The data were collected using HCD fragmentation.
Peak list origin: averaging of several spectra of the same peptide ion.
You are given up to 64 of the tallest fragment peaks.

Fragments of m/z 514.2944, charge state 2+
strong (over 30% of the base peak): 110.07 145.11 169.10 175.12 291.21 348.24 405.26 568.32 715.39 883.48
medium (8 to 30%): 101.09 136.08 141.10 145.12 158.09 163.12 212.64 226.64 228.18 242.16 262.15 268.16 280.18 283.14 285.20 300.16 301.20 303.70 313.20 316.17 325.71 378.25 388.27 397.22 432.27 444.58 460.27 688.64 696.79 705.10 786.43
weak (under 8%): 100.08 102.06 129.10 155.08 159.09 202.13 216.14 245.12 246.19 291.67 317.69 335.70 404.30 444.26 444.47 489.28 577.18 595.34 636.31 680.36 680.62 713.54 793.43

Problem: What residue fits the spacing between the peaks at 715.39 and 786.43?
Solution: With a residue mass of 71.04, alanine (A) matches the gap of 71.04.

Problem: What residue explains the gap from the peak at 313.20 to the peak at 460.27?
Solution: The gap comes to 147.07. The residue that fits is phenylalanine (F), residue mass 147.07.

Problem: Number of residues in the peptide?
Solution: 7 residues long.

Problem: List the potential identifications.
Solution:
#1 [iTRAQ4plex]-PAFYGGK[iTRAQ4plex] 99%

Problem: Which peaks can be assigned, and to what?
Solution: immonium Y 136.08 | cleaved tag 145.11 | b1 242.16 | a2 285.20 | y1 291.21 | b2 313.20 | y2 348.24 | y3 405.26 | a3 432.27 | b3 460.27 | y4 568.32 | b5 680.36 | y5 715.39 | y6 786.43